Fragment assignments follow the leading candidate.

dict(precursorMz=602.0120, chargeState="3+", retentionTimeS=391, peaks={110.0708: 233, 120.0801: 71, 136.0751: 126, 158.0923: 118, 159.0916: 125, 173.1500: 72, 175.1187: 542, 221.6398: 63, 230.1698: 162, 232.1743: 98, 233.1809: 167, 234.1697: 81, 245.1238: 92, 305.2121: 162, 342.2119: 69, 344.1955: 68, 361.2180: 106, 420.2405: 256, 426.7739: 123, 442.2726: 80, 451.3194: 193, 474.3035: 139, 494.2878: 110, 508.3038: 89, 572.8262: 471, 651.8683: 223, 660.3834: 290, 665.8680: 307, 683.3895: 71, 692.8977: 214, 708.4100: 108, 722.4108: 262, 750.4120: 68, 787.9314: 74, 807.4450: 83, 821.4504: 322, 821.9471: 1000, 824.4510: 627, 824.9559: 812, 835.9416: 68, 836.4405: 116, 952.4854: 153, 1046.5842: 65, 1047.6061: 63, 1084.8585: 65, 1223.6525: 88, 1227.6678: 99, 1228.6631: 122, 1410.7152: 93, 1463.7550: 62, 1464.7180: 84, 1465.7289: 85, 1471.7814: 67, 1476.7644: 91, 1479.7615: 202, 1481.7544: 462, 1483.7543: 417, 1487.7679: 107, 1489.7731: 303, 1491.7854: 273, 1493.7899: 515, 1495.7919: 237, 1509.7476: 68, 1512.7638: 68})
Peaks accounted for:
175.12	y1
361.22	y3
474.30	y4
660.38	y5
952.49	y7
692.90	y8++
420.24	b1
426.77	b2++
508.30	b3++
572.83	b4++
665.87	b5++
722.41	b6++
158.09	y1-NH3
245.12	y2-NH3
344.20	y3-NH3
136.08	imm Y
159.09	imm W
305.21	cleaved tag
Peptide: (tmtpro)-DK(tmtpro)YEWLVSR [firm, 99%]
Theoretical neutral mass: 1803.0176 Da | Explained intensity: 30% | Bonds covered: 7 of 8 | From protein: Rho GTPase-activating protein 35 (ARHGAP35, Q9NRY4)

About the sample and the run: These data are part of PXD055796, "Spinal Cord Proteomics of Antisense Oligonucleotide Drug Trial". In terms of species, the sample is from Homo sapiens. Sample details: run type: fraction series; material: spinal cord tissue; extract: high-pH reversed-phase peptide fraction; fraction: 06. Proteins were cut into peptides with trypsin. Tandem mass spectra were obtained on Orbitrap Astral by means of HCD fragmentation.